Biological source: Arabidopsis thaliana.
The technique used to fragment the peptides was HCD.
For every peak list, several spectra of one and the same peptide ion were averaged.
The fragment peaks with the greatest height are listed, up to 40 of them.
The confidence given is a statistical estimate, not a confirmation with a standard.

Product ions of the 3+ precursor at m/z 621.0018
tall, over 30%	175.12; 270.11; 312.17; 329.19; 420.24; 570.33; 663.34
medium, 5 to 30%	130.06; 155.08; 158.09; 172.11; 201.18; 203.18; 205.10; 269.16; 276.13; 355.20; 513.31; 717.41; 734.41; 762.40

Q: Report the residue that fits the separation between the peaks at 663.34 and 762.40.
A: A gap of 99.06 fits valine (V), residue mass 99.07.

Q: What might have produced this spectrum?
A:
  [+304.2054]-DWGVPGDLFGALPGR: near certain, 99%

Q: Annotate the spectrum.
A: 175.12 -> y1, 329.19 -> y3, 513.31 -> y5, 570.33 -> y6, 717.41 -> y7, 420.24 -> b1, 663.34 -> b3, 762.40 -> b4, 158.09 -> y1-NH3, 312.17 -> y3-NH3, 734.41 -> a4, 155.08 -> internal PG, 205.10 -> internal FG, 270.11 -> internal PGD, 276.13 -> internal FGA